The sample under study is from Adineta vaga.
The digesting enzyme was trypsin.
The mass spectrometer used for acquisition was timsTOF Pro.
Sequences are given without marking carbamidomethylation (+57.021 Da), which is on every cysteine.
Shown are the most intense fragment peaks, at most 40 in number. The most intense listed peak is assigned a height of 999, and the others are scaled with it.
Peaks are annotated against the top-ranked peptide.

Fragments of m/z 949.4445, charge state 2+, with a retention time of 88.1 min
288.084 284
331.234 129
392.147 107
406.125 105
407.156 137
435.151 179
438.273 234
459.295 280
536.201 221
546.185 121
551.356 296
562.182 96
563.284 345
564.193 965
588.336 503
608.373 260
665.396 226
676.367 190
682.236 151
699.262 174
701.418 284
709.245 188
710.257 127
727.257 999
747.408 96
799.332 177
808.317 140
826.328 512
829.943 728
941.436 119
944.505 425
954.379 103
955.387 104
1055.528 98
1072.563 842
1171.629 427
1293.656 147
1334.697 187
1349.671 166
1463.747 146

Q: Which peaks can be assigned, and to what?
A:
727.257 b6
564.193 b5
1072.563 y9
826.328 b7
588.336 y5
1171.629 y10
944.505 y8
701.418 y6
288.084 b3
459.295 y4
536.201 a5
709.245 b6-H2O
1334.697 y11
435.151 b4
699.262 a6
1463.747 y12
808.317 b7-H2O
407.156 a4
331.234 y3
546.185 b5-H2O
392.147 int. N[Deamidated]FE
955.387 b8 isotope
954.379 b8
1055.528 y9-NH3

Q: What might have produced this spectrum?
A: DGN[Deamidated]FEYVQNEIEQLAK
ID confidence: 0.95
Could also be: nothing close

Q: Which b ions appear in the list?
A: b3, b4, b5, b6, b7 and b8.

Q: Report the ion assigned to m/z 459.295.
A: The signal at m/z 459.295 is annotated y4: the last 4 residues (QLAK), charge 1+.